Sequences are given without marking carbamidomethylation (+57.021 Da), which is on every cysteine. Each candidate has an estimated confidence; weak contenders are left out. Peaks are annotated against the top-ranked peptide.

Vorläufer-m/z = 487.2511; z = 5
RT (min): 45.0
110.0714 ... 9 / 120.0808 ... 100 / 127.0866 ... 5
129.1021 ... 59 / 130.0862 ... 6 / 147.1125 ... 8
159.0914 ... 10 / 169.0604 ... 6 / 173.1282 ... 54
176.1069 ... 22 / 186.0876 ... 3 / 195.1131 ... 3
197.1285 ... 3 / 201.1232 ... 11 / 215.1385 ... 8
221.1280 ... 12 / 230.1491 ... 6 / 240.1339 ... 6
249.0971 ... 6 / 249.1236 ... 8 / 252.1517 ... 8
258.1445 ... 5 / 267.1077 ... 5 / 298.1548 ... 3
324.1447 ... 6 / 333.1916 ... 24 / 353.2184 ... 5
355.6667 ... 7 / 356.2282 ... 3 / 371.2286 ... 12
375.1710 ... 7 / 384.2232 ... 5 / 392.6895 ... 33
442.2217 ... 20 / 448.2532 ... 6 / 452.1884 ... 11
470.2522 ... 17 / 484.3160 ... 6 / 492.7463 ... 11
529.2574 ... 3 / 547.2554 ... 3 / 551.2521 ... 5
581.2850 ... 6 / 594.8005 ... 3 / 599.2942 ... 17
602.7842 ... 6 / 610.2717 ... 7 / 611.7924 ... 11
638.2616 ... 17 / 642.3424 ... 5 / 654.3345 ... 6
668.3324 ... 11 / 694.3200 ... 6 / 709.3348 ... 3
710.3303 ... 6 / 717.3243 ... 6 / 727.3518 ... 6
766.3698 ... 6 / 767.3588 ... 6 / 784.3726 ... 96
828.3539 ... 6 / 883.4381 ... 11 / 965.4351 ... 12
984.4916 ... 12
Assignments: {"147.1125": "y1", "333.1916": "y2", "470.2522": "y3", "599.2942": "y4", "727.3518": "y5", "784.3726": "y6", "392.6895": "y6++", "883.4381": "y7", "442.2217": "y7++", "984.4916": "y8", "492.7463": "y8++", "249.1236": "b2", "448.2532": "b4", "694.3200": "b6", "965.4351": "b9", "611.7924": "b11++", "668.3324": "b12++", "129.1021": "y1-H2O", "130.0862": "y1-NH3", "581.2850": "y4-H2O", "709.3348": "y5-H2O", "710.3303": "y5-NH3", "355.6667": "y5-NH3++", "766.3698": "y6-H2O", "602.7842": "b11-H2O++", "221.1280": "a2", "173.1282": "internal TV-CO", "186.0876": "internal GQ", "197.1285": "internal LT-H2O", "201.1232": "internal TV", "215.1385": "internal LT", "230.1491": "internal TK", "240.1339": "internal KE-H2O", "249.0971": "internal EH-H2O", "258.1445": "internal KE", "267.1077": "internal EH", "324.1447": "internal HW", "353.2184": "internal KEL-H2O", "371.2286": "internal KEL", "452.1884": "internal GQEH", "110.0714": "imm(H)", "120.0808": "imm(F)", "159.0914": "imm(W)"}
Rank 1: FTKAMDDGVKELLTVGQEHWK
Confidence in the match: 99%
Molecular formula: C109H170N28O33S; Matched intensity: 83%; Protein match: Sorting nexin-9 (SNX9, Q9Y5X1); Species: Homo sapiens; Order taken from the database: F1-T2, K3-A4, M5-D6, D7-V9, K10-E11

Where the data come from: The origin of the sample is Homo sapiens. Digest: trypsin. Fragmentation type: HCD.